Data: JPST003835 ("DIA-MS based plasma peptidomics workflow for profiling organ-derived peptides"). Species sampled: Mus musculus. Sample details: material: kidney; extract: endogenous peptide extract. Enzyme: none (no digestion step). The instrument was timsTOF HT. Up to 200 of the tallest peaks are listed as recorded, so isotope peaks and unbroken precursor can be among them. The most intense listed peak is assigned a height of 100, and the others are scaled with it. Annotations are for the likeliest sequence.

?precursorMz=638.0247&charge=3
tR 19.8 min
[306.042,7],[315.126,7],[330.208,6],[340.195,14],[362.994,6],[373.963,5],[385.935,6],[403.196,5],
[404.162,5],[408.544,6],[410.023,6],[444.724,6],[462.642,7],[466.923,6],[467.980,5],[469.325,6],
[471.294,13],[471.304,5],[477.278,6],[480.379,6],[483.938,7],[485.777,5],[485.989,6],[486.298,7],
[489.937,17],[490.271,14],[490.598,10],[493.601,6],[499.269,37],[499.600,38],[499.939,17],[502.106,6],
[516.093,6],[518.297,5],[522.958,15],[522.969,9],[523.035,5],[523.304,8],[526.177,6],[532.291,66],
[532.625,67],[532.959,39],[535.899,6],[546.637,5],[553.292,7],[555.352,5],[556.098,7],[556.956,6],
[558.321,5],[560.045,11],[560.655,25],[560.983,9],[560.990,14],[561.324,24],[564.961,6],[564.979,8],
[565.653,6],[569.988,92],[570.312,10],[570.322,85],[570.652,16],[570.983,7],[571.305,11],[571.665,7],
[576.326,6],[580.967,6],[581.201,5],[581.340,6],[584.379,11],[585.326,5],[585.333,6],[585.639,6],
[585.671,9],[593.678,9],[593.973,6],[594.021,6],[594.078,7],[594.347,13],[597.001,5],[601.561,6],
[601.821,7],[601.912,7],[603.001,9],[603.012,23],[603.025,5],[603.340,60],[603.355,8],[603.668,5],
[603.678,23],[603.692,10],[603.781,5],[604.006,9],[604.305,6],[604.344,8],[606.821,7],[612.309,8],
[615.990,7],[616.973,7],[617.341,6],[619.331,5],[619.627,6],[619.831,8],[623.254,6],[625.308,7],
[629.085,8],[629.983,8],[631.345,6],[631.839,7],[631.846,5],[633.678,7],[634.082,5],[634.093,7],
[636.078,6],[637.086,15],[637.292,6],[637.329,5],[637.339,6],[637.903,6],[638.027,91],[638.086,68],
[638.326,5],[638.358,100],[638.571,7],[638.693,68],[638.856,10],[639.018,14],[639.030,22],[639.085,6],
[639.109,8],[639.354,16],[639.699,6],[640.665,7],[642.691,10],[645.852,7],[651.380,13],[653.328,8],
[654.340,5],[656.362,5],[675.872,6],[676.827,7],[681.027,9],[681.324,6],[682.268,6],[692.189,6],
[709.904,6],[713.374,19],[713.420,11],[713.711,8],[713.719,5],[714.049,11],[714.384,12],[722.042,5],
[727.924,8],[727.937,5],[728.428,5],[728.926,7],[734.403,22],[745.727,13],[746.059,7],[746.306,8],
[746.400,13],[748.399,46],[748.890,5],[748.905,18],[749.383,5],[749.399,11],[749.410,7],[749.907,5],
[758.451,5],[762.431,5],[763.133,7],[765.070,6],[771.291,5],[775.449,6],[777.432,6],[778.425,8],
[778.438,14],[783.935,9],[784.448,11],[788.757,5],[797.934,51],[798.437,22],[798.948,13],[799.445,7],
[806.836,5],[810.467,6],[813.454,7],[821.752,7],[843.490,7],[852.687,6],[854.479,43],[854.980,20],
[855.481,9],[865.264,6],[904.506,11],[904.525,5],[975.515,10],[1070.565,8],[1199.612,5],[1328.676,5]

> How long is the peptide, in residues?
A total of 17 residues.

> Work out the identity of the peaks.
y6 at 651.380; y11 at 1328.676; y14^2+ +AII at 813.454; y15^3+ +K at 585.333; b5 at 471.294; b6 +I at 584.379; b7 +E at 713.420; b11^2+ at 631.345; b13^2+ +PH at 748.399; b14^2+ +V at 797.934; b15^2+ +I at 854.479; b4-H2O at 340.195; p^3+ at 638.027; y15^3+ isotope at 585.671; b11^2+ isotope at 631.846; p^3+ isotope at 638.358; p^3+ 2nd isotope at 638.693; p^3+ 3rd isotope at 639.030; b13^2+ isotope at 748.905; b13^2+ 2nd isotope at 749.410; b13^2+ 3rd isotope at 749.907; b14^2+ isotope at 798.437; b15^2+ isotope at 854.980; b15^2+ 2nd isotope at 855.481

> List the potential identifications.
ASKAIIEKEYQPHVIVS - confident, 99%